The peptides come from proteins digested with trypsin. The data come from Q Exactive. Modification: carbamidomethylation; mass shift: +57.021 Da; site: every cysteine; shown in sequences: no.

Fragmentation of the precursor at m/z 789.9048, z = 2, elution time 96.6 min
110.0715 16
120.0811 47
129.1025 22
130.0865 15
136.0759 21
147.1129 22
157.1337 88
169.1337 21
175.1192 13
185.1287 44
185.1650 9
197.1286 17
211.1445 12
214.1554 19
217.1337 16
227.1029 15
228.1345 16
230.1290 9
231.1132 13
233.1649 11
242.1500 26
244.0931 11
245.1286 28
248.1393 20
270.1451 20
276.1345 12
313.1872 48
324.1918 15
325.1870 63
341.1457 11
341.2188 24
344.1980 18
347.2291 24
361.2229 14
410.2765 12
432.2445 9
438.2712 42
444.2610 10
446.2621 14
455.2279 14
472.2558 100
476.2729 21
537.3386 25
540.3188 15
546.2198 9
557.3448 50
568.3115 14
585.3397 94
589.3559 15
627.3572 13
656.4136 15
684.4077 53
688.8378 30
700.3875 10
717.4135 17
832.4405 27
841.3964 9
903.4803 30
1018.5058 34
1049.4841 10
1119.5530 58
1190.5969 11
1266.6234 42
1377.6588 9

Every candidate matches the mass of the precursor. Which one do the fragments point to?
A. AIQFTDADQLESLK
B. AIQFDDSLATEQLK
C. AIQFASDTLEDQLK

AIQFTDADQLESLK, choice A. Totals of matched b and y ions: 12 for A, 5 for B and 5 for C.

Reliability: firm
Assignments: {"120.0811": "imm(F)", "129.1025": "y1-H2O", "130.0865": "y1-NH3", "147.1129": "y1", "157.1337": "a2", "185.1287": "b2", "313.1872": "b3", "347.2291": "y3", "476.2729": "y4", "589.3559": "y5", "688.8378": "y12-H2O++", "700.3875": "y6-NH3", "717.4135": "y6", "832.4405": "y7", "903.4803": "y8", "1018.5058": "y9", "1119.5530": "y10", "1266.6234": "y11", "1377.6588": "y12-NH3"}